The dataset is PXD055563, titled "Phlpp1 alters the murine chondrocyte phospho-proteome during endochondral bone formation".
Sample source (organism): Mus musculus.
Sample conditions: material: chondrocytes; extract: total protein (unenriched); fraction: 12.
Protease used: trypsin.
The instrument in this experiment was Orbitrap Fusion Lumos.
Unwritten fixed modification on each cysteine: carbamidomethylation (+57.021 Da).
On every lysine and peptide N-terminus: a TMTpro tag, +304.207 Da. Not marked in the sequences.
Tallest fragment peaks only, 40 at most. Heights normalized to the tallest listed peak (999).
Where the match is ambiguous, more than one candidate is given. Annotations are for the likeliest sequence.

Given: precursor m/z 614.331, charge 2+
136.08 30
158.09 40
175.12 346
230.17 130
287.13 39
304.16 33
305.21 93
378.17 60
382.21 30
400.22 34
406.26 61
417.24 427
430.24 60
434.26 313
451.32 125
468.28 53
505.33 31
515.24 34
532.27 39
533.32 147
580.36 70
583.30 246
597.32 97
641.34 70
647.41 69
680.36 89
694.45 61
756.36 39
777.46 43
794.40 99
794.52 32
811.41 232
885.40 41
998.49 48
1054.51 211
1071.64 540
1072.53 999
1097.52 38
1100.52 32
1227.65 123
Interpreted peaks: 136.08 = immonium Y, 158.09 = y1-17, 175.12 = y1, 287.13 = y2-17, 304.16 = y2, 305.21 = whole tag, 378.17 = int(YVD), 400.22 = y3-17, 406.26 = a1, 417.24 = y3, 434.26 = b1, 515.24 = y4-17, 532.27 = y4, 597.32 = b2, 794.40 = y6, 811.41 = b4, 1227.65 = p
Call: EYVDLER
Reliability: almost certain
Chemical formula: C48[13C]7H87N11[15N]2O18; Intensity explained: 40%; Bonds covered: 6 of 6; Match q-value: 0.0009; Protein match: Core-binding factor subunit beta (Cbfb, Q08024); Residues: 84-90; Organism: Mus musculus; Residues whose order the peaks leave open: none